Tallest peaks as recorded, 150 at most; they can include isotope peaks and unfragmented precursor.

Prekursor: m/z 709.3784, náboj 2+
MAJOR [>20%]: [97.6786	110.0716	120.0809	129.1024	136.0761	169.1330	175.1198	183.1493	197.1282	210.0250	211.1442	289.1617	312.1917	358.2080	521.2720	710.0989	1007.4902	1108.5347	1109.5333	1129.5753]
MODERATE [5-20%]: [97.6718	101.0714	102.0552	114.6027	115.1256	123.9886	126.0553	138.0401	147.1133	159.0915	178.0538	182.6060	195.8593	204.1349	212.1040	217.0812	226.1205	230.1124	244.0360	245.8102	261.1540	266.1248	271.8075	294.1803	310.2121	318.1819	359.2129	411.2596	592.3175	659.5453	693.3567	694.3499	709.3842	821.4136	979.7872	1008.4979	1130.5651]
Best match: VPITWQTAYPGGK, 0.99
Calculated mass: 1416.7402 Da
Error: +1.5 ppm
Matched intensity: 47%
Bonds covered: 10 of 12
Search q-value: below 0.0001
Order not shown by the fragments: V1-P2, T7-A8
Interpreted peaks:
101.0714  imm Q
129.1024  y1-H2O
136.0761  imm Y
147.1133  y1
159.0915  imm W
169.1330  a2
197.1282  b2
204.1349  y2
212.1040  internal PGG
261.1540  y3
294.1803  internal PIT-H2O
310.2121  b3
312.1917  internal PIT
358.2080  y4
359.2129  y4 isotope
411.2596  b4
521.2720  y5
693.3567  y7
821.4136  y8
1007.4902  y9
1008.4979  y9 isotope
1108.5347  y10
1109.5333  y10 isotope

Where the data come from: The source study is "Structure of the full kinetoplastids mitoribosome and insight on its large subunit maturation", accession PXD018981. The study covers Leishmania tarentolae and Trypanosoma cruzi cruzi. Digestion protease: trypsin. Spectra were acquired by HCD fragmentation; the instrument was Q Exactive.